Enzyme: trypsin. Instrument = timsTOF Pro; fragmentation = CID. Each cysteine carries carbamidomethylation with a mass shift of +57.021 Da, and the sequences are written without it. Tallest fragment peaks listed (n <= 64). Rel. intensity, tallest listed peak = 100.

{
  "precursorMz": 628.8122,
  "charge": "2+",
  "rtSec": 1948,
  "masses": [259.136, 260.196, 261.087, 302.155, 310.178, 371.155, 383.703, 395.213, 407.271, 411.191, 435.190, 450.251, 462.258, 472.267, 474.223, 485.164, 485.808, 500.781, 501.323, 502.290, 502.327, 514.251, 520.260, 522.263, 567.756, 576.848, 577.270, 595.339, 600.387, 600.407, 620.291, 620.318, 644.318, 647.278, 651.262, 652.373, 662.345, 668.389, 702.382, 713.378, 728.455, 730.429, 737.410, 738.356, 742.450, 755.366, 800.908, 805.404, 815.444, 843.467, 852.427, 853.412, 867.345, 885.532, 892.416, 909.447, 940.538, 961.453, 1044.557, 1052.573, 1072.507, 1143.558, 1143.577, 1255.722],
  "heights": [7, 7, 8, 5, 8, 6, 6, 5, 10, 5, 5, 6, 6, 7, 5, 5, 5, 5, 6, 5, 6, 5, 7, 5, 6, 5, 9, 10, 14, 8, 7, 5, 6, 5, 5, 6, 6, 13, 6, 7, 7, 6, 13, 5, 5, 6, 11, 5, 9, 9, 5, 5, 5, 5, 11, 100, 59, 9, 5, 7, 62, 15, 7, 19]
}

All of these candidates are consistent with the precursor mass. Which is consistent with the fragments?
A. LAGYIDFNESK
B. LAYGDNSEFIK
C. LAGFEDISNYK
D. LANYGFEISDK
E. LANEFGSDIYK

Answer: B

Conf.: 99%
Peak labels: 260.196 = y2 | 407.271 = y3 | 852.427 = y7 | 909.447 = y8 | 1072.507 = y9 | 1143.558 = y10 | 892.416 = y8-NH3 | 620.318 = p-NH3^2